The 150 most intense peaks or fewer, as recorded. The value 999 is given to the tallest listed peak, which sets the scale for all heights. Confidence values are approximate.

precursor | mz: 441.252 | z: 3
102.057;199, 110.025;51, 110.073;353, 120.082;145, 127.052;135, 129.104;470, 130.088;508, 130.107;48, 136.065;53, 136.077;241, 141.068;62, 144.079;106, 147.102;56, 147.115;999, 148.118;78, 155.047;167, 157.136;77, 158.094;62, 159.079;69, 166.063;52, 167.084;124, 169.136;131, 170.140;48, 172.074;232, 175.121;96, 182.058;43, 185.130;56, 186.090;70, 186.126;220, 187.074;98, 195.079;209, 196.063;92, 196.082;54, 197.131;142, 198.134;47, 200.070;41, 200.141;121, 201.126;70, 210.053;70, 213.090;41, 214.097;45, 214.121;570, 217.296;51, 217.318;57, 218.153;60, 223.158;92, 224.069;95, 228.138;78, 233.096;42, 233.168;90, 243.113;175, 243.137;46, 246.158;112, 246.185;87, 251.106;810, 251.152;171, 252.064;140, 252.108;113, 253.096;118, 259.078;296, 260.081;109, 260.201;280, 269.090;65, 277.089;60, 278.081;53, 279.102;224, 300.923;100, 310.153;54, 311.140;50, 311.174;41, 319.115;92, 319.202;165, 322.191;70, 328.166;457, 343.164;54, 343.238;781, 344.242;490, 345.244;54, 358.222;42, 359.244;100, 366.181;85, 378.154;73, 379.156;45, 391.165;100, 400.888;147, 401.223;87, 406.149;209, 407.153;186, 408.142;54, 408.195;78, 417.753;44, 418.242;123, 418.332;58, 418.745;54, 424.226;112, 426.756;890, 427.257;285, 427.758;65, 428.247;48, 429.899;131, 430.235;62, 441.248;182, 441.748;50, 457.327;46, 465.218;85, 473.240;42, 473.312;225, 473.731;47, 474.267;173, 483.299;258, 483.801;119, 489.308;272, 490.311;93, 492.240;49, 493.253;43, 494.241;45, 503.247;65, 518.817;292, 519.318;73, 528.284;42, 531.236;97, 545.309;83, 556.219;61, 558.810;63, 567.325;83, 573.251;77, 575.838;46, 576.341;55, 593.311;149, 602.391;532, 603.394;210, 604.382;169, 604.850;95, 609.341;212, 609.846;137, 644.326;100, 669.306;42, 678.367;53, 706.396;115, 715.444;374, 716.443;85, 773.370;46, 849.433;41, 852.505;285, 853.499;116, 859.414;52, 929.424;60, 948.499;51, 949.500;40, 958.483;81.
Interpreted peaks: 102.057: imm(E); 110.073: imm(H); 129.104: y1-H2O; 130.088: y1-NH3; 130.107: y1-H2O iso1; 144.079: a2; 147.115: y1; 148.118: y1 iso1; 155.047: b2-NH3; 172.074: b2; 243.113: internal-GNA; 260.201: y2; 269.090: b3-NH3; 322.191: internal-AIH; 343.164: internal-ENV; 358.222: y6++; 417.753: y7-H2O++; 418.242: y7-NH3++; 418.745: y7-NH3++ iso1; 426.756: y7++; 427.257: y7++ iso1; 427.758: y7++ iso2; 473.240: b9-H2O++; 473.312: y4; 473.731: b9-NH3++; 483.299: y8++; 483.801: y8++ iso1; 494.241: internal-HIEN; 518.817: y9++; 519.318: y9++ iso1; 567.325: y10-NH3++; 575.838: y10++; 576.341: y10++ iso1; 715.444: y6; 716.443: y6 iso1; 849.433: b8; 852.505: y7
Peptide candidates: {"NGNAIHIENVIK": "99%"}
Mods: none; Elemental formula: C57H96N18O18; Monoisotopic mass: 1320.7150 Da; Cleavages seen: 8 of 11; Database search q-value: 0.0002; Protein: Glycine--tRNA ligase beta subunit (glyS, A0AAW9K0B3); Protein positions: 302-313; Species: Carnobacterium maltaromaticum; Order not shown by the fragments: N1-G2, I7-E8, N9-V10

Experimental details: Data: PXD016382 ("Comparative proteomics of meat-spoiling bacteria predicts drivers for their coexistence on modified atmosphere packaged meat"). Sample details: material: bacterial cells; medium: meat simulation medium; time: exponential growth phase. The digesting enzyme was trypsin. MS2 spectra: HCD, acquired on Q Exactive HF-X.